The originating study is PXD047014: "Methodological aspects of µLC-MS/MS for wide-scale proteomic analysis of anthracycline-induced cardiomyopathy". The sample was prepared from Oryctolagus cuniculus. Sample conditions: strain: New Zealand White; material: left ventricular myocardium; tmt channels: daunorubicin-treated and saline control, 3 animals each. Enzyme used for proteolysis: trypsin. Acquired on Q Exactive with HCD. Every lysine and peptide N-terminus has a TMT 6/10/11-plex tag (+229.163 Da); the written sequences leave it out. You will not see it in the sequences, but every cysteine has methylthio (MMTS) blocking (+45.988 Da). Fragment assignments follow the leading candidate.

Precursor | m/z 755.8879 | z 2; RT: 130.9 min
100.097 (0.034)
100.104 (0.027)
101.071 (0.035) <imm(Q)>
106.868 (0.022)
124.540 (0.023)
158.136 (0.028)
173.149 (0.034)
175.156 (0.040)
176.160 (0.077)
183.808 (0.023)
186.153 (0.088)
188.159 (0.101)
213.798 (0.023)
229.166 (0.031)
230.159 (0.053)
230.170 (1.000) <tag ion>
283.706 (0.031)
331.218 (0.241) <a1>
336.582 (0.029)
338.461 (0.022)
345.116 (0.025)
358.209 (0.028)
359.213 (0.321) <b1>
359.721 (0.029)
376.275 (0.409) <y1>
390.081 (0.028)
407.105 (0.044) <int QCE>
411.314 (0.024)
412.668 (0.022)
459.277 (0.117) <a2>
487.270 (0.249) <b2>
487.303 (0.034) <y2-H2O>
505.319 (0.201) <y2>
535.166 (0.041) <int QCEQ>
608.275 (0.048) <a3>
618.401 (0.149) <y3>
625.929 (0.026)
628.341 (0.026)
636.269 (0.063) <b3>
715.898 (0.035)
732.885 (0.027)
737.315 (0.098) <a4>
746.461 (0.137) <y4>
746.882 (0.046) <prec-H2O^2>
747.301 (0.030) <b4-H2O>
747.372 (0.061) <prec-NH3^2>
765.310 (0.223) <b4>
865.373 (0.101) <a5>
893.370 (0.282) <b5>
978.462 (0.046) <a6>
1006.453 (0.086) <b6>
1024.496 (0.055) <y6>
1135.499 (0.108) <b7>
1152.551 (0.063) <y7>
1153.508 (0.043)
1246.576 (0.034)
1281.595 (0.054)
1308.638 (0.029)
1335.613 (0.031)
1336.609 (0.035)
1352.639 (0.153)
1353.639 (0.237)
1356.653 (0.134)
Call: EQCEQLEK
Confidence: firm
Mods: only the fixed ones
Mass error: +2.6 ppm
Explained intensity: 72%
Protein's organism: Oryctolagus cuniculus
Neutral mass: 1509.761 Da
Stretches of unproven order: none